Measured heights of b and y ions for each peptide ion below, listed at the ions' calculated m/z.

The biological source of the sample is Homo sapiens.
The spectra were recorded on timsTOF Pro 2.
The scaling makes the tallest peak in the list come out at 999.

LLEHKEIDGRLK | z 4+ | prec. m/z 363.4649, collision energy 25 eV
311.190	999	b5++
416.298	785	y3
473.319	595	y4
548.317	872	y9++
588.346	745	y5
701.430	587	y6
750.414	777	b6
830.473	547	y7
958.568	602	y8

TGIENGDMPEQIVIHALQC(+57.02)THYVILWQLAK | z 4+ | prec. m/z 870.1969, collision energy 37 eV
272.160	496	b3
401.203	496	b4
515.246	527	b5
572.267	527	b6
645.372	951	y5
686.393	927	y11++
687.294	304	b7
818.335	576	b8
871.540	687	y7
991.027	895	y16++
1097.104	911	y18++
1153.646	607	y19++
1360.662	999	b24++

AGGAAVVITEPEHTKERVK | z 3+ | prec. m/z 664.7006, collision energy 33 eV
257.124	176	b4
328.162	165	b5
402.282	43	y3
427.230	360	b6
449.267	139	y7++
513.788	11	y8++
526.298	309	b7
531.325	57	y4
562.315	329	y9++
626.836	131	y10++
639.382	120	b8
659.420	75	y5
677.360	634	y11++
733.902	696	y12++
740.430	52	b9
760.468	90	y6
783.436	999	y13++
795.910	66	b16++
832.970	616	y14++
868.489	474	y15++
869.473	110	b10
897.526	26	y7
904.007	235	y16++
923.495	124	b18++
932.518	134	y17++
961.029	82	y18++
1026.569	118	y8
1123.622	42	y9
1252.664	65	y10
1353.712	75	y11
1466.796	34	y12

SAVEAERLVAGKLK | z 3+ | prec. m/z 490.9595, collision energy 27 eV
258.145	58	b3
260.197	176	y2
372.188	90	b7++
387.187	84	b4
388.292	146	y3
442.806	105	y8++
445.313	129	y4
507.327	207	y9++
516.350	124	y5
542.846	362	y10++
587.267	77	b6
606.341	70	b12++
607.367	999	y11++
615.419	92	y6
656.901	854	y12++
662.883	138	b13++
692.420	129	y13++
728.503	149	y7
743.368	86	b7
856.452	96	b8
884.604	58	y8
955.521	66	b9
1013.647	45	y9
1083.579	105	b11
1213.726	8	y11

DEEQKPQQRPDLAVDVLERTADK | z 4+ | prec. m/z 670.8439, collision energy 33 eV
466.264	999	y8++
492.225	543	b8++
570.276	637	b9++
573.312	746	y10++
590.326	333	y5
665.372	644	y12++
719.368	586	y6
732.857	796	b12++
817.910	724	b14++
832.452	492	y7
875.424	536	b15++
924.958	767	b16++
931.521	883	y8
1026.048	492	y18++
1046.548	420	y9
1145.616	210	y10

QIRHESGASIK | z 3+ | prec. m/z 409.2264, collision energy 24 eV
281.663	447	y6++
332.680	393	b5++
347.229	522	y3
404.707	999	b7++
440.225	924	b8++
475.287	373	y5
483.741	581	b9++
535.310	472	b4
562.320	393	y6
664.353	169	b5
691.362	368	y7
751.385	259	b6
879.443	239	b8
966.475	278	b9

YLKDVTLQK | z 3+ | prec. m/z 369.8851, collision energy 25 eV
245.155	444	y4++
260.642	498	b4++
275.171	862	y2
277.155	209	b2
388.255	707	y3
405.250	400	b3
416.250	812	y7++
472.792	999	y8++
489.303	299	y4
520.277	667	b4
588.372	469	y5
619.345	541	b5
703.398	693	y6
720.393	498	b6
831.493	133	y7

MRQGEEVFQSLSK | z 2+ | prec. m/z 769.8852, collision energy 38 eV
347.229	868	y3
434.261	962	y4
562.320	182	y5
709.388	671	y6
731.314	999	b6
830.383	80	b7
977.451	321	b8
1105.510	707	b9
1192.542	539	b10
1305.626	481	b11
1392.658	160	b12